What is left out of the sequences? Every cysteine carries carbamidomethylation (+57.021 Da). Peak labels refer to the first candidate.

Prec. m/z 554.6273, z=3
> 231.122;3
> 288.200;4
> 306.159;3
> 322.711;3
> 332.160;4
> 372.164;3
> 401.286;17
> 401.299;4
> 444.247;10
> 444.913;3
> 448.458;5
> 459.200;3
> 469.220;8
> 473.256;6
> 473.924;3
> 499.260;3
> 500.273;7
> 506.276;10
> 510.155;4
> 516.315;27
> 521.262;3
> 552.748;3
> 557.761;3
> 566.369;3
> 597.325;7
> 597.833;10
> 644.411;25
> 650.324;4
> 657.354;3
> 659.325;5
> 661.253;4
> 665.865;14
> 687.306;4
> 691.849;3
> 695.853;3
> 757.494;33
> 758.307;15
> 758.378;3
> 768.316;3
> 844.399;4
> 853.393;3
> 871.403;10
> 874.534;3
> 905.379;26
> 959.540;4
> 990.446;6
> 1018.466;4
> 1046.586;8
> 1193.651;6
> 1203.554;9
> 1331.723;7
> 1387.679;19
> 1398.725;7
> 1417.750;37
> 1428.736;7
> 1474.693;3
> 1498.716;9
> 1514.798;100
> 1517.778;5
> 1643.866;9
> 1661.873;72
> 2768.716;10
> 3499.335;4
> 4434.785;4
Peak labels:
- y2, 288.20
- y5++, 322.71
- b3, 332.16
- y3, 401.29
- int. SDLK, 444.25
- int. SHFS, 459.20
- b4, 469.22
- y12+++, 473.26
- y4, 516.32
- y10++, 597.33
- y5, 644.41
- y11-NH3++, 657.35
- y11++, 665.87
- y6, 757.49
- b8, 905.38
- y8, 959.54
- b9, 1018.47
- y9, 1046.59
- y10, 1193.65
- y12, 1417.75
- y13, 1514.80
- precursor, 1661.87
Proposed sequence: FPSHFSSDLKDILR, 50%; FPSHFSSDLKDLLR, 50%
Observed mass: 1660.860 Da

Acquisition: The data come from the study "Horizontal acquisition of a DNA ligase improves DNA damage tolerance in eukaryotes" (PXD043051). Species: Adineta vaga. Conditions of this sample: material: whole animal soluble protein extract. The proteins had been digested by trypsin. The data come from timsTOF Pro.